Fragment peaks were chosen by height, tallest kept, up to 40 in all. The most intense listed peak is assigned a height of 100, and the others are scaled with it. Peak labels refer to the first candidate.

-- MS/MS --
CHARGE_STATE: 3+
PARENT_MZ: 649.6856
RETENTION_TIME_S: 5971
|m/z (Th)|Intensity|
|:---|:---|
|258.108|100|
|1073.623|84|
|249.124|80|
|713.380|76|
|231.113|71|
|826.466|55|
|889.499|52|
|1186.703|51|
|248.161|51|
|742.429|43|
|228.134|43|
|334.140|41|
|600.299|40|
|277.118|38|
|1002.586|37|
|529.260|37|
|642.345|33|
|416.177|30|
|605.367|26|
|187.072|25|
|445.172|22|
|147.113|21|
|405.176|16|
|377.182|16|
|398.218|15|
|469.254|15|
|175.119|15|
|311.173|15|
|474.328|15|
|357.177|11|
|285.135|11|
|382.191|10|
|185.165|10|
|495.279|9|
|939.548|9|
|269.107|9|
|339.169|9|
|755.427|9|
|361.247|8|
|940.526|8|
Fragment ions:
147.113  y1
248.161  y2
361.247  y3
474.328  y4
605.367  y5
742.429  y6
889.499  y7
1002.586  y8
1073.623  y9
1186.703  y10
258.108  b3
405.176  b4
377.182  a4
228.134  int GAV
334.140  int FEG
357.177  int EGAV
382.191  int HML
398.218  int LFH
416.177  int FHM
469.254  int ALFH
529.260  int LFHM
Peptide: GAEFEGAVIALFHMLITK
Reliability: confident
Modifications: none
Molecular formula: C91H143N21O24S
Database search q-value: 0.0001
Neutral mass: 1946.035 Da

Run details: Taxonomy: Arabidopsis thaliana. Experimental condition: strain: Col-0; material: roots; treatment: naphthyl acetic acid; dose: 5 µM; time: 3 days after treatment (17 days growth); medium: 0.3x Murashige and Skoog, 1% sucrose, liquid; extract: anti-GFP co-immunoprecipitation of crosslinked microsomes. Cleavage enzyme: trypsin. Instrument for these spectra: Q Exactive.